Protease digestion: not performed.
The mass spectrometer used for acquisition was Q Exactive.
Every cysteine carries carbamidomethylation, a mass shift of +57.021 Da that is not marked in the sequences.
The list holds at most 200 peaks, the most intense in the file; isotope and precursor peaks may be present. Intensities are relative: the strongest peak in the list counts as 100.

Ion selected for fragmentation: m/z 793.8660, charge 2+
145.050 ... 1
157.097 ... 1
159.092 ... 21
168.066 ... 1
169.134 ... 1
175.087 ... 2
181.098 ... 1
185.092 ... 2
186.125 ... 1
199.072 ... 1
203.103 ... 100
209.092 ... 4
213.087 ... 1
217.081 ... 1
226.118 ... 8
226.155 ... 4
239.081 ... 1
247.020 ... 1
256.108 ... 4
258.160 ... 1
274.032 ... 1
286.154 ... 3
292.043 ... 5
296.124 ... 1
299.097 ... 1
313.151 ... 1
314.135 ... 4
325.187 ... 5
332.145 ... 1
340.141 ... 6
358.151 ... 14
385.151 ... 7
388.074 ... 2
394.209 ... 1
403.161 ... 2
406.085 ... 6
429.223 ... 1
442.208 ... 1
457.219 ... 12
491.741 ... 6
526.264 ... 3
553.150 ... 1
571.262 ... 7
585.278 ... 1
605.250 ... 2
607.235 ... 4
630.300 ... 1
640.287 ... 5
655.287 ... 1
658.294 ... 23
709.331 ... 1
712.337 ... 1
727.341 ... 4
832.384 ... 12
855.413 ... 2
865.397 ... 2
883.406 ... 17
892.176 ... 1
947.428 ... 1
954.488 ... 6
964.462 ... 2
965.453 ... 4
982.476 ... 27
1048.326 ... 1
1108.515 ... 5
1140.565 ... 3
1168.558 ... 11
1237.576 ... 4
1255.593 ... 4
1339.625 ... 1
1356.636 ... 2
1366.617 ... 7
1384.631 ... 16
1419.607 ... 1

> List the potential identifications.
#1 GYHVNSPQVWSEPS 0.99

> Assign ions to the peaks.
y2 = 203.103, b9 = 982.476, b6 = 658.294, imm. W = 159.092, b8 = 883.406, b12 = 1384.631, b3 = 358.151, b4 = 457.219, y7 = 832.384, b10 = 1168.558, internal PQ = 226.118, internal WSE-H2O = 385.151, b5 = 571.262, b3-H2O = 340.141, b9^2 = 491.741, internal PQV = 325.187, b6-H2O = 640.287, b9-NH3 = 965.453, y3-H2O = 314.135, b11 = 1255.593, b11-H2O = 1237.576, internal PQVWSE = 727.341, a10 = 1140.565, internal VW = 286.154, b8-H2O = 865.397, a12 = 1356.636, b9-H2O = 964.462, a8 = 855.413, internal WSE = 403.161, y2-H2O = 185.092, b8^2 = 442.208, a6 = 630.300, internal SE-H2O = 199.072, a4 = 429.223, y3 = 332.145, internal SE = 217.081, internal VW-CO = 258.160, internal SPQ = 313.151

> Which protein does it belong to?
Leukocyte immunoglobulin-like receptor, subfamily A (with TM domain), member 5 (Lilra5, D3Z7A9, Mus musculus), residues 199 to 212.

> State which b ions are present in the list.
b3, b4, b5, b6, b8, b9, b10, b11 and b12.

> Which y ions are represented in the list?
y2, y3 and y7.